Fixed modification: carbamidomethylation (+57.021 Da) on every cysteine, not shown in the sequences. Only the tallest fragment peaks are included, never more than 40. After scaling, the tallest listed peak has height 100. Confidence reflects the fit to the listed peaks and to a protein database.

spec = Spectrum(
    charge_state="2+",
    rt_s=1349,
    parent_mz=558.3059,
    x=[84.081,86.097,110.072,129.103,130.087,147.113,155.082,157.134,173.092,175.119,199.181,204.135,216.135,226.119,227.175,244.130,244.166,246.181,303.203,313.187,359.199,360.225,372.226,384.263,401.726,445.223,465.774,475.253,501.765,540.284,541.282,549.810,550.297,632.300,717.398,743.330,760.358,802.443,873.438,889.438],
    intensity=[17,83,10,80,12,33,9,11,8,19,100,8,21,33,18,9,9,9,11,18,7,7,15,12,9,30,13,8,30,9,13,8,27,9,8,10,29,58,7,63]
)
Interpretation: LIGDNKDNVK (50%) / LLGDNKDNVK (50%)
Observed mass: 1114.597 Da
Ion assignments (best match):
y1: 147.113
y2: 246.181
y3: 360.225
y4: 475.253
y6: 717.398
y6(2+): 359.199
y8: 889.438
y8(2+): 445.223
y9(2+): 501.765
b2: 227.175
y1-H2O: 129.103
y1-NH3: 130.087
a2: 199.181
internal KD-CO: 216.135
internal KD: 244.130
imm. K-NH3: 84.081
imm. L/I: 86.097

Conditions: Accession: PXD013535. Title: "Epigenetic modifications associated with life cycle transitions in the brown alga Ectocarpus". Sampled organism(s): Ectocarpus siliculosus. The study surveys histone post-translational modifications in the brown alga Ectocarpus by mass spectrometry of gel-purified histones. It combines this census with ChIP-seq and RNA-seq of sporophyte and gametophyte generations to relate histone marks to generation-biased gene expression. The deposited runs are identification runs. Sample details: strain: Ec32; material: histones from isolated nuclei; extract: acid-extracted histones, SDS-PAGE gel band, protease digest. The digesting enzyme was trypsin. Acquired on Q Exactive HF-X with HCD.